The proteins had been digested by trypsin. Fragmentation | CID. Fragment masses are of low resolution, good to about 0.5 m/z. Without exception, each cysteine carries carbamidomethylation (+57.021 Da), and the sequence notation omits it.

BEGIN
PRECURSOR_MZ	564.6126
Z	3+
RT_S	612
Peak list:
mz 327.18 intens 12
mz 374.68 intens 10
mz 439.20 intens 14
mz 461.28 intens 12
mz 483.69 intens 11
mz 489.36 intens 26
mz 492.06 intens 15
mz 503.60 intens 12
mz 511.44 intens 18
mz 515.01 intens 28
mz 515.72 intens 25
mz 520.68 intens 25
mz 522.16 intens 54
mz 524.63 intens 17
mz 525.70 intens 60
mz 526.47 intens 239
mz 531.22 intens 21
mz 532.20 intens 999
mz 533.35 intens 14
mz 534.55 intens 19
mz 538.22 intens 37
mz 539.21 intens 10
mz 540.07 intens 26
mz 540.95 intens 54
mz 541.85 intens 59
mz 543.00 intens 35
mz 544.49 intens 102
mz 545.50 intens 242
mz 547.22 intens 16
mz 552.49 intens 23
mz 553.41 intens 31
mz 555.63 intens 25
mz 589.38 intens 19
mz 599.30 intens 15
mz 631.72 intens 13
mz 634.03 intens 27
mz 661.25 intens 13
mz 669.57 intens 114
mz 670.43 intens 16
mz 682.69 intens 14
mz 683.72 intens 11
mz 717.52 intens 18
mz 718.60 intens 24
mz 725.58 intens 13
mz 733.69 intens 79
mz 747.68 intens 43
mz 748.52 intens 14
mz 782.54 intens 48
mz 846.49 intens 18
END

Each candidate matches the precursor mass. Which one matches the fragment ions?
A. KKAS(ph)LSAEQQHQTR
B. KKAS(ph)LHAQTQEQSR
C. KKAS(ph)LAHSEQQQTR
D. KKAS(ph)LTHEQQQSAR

D fits best. b and y ions matched in the spectrum: 7 for A, 8 for B, 7 for C and 11 for D.

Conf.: 0.90
Close rivals: KKASLT(ph)HEQQQSAR (0.05)
Ions assigned (top candidate): 532.20 p-H3PO4(3+), 552.49 b9(2+), 634.03 y11-H3PO4(2+), 669.57 y12-H3PO4(2+), 718.60 y12(2+), 782.54 y13(2+)